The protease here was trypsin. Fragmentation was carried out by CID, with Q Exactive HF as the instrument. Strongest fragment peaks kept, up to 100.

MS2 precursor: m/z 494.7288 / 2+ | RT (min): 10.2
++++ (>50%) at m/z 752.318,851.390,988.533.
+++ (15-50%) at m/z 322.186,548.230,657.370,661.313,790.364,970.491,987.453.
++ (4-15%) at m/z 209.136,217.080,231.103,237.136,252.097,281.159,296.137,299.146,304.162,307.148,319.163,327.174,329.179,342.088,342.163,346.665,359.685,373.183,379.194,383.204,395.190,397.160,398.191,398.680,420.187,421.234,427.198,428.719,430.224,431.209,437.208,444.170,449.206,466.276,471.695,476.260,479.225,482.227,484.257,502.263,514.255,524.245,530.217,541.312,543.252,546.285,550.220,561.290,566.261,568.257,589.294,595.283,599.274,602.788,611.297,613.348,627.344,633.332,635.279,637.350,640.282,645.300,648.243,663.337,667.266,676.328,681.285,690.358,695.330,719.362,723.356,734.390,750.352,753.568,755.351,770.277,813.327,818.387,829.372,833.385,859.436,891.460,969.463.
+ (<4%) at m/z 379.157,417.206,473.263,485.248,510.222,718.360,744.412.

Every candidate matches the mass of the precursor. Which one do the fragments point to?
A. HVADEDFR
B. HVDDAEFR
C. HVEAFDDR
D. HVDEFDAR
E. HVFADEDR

Option A, HVADEDFR. The b and y ions that match come to 8 for A, 5 for B, 4 for C, 3 for D and 3 for E.

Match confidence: 0.99
Interpreted peaks: 752.32 y6, 851.39 y7, 322.19 y2, 566.26 y4, 667.27 b6, 681.29 y5, 833.39 y7-H2O, 437.21 y3, 420.19 y3-NH3, 209.14 a2, 237.14 b2